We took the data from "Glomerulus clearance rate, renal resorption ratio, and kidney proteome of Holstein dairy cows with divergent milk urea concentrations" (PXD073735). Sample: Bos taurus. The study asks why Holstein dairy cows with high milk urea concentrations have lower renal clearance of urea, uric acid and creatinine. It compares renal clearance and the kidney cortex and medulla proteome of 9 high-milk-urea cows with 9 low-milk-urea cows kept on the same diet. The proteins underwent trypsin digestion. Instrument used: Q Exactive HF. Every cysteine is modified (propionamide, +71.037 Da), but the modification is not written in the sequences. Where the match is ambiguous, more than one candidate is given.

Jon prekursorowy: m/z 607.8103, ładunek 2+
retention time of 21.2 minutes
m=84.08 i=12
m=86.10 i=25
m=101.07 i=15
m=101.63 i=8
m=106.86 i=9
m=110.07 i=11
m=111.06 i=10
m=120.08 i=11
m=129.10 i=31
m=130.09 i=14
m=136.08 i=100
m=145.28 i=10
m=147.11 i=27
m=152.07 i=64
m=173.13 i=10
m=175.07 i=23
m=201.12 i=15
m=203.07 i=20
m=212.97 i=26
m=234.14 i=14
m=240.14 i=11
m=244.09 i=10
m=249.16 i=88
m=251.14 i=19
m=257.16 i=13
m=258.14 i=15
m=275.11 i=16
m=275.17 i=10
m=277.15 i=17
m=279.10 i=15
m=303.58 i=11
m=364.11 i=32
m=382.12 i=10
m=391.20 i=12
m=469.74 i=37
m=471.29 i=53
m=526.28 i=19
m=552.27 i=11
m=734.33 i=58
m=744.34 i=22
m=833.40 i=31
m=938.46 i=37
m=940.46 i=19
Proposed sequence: YLGGTHDPVQK (0.99)
Formula: C54H83N15O17 | Error: -2.5 ppm | Explained intensity: 55% | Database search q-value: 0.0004 | Taxon: Bos taurus | Stretches of unproven order: T5-D7, P8-V9
Marked peaks:
imm. Y	136.08
a2	249.16
y4	471.29
y9^2	469.74
y9	938.46
y1-H2O	129.10
y1	147.11
imm. L/I	86.10
b7	744.34
y10^2	526.28
b2	277.15
imm. Q	101.07
y2-NH3	258.14
y1-NH3	130.09
y2-H2O	257.16
b4	391.20
imm. K-NH3	84.08
imm. H	110.07
y2	275.17